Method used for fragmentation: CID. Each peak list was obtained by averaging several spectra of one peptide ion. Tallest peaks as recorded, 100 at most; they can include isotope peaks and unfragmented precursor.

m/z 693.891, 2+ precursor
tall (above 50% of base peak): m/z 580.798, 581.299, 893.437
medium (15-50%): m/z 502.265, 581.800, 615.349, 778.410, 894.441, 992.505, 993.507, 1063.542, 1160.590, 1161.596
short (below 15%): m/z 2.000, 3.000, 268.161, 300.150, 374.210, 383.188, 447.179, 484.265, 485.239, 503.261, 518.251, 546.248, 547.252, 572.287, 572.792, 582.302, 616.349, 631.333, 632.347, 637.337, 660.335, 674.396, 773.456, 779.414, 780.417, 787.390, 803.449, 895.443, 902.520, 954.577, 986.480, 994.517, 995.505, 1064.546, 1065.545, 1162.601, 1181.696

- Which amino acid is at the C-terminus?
  Arginine (R)

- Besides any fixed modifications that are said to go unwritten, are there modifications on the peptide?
  No.

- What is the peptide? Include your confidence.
  LIPAVDYIQAQR - firm

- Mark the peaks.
  268.161 internal-PAV | 374.210 y3 | 383.188 internal-PAVD | 485.239 y4-NH3 | 502.265 y4 | 503.261 y4 iso1 | 546.248 internal-PAVDY | 547.252 internal-PAVDY iso1 | 572.287 y10-NH3++ | 572.792 y10-NH3++ iso1 | 580.798 y10++ | 581.299 y10++ iso1 | 581.800 y10++ iso2 | 582.302 y10++ iso3 | 615.349 y5 | 616.349 y5 iso1 | 637.337 y11++ | 778.410 y6 | 779.414 y6 iso1 | 780.417 y6 iso2 | 893.437 y7 | 894.441 y7 iso1 | 895.443 y7 iso2 | 992.505 y8 | 993.507 y8 iso1 | 994.517 y8 iso2 | 995.505 y8 iso3 | 1063.542 y9 | 1064.546 y9 iso1 | 1065.545 y9 iso2 | 1160.590 y10 | 1161.596 y10 iso1 | 1162.601 y10 iso2